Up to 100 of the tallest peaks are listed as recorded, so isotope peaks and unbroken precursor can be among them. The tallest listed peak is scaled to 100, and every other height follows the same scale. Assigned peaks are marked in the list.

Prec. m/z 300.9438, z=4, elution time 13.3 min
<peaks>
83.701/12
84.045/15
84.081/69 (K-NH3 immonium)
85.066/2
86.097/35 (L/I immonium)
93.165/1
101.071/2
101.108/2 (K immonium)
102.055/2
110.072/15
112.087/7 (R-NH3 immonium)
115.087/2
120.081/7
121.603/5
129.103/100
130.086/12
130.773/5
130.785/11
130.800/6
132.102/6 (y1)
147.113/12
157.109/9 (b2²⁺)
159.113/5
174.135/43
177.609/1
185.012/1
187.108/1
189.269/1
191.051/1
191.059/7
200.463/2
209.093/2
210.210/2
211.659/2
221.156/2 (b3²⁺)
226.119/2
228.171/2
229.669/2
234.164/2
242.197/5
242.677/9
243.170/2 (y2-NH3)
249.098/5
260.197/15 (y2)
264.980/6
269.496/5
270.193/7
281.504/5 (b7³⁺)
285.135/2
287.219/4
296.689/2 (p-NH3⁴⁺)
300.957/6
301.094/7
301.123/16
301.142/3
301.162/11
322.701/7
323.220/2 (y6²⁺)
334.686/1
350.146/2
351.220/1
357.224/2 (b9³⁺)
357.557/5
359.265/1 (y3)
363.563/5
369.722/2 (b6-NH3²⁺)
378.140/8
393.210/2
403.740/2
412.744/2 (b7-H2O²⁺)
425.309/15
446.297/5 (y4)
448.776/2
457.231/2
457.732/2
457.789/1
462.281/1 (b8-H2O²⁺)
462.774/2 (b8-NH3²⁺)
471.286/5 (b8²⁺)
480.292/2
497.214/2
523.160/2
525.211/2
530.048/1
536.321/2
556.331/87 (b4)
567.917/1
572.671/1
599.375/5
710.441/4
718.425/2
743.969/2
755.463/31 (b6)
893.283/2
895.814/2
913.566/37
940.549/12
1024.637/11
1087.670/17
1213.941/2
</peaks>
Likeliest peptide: RRKDAKSVKI, very strong, 99%
PTMs: none | Molecular formula: C51H97N19O14 | Theoretical neutral mass: 1199.7462 Da | Precursor mass error: -0.1 ppm | Backbone bonds with an ion: 7 of 9 | Precursor neutral mass: 1199.746 Da

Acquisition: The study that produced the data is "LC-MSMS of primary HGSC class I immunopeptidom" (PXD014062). Sample: Homo sapiens. Sample details: material: ovarian tumor tissue; clinical group: high-grade serous ovarian carcinoma; extract: MHC class I immunoprecipitated peptides (W6/32). The peptides were not produced by a protease digestion step. The spectra were recorded on Q Exactive HF.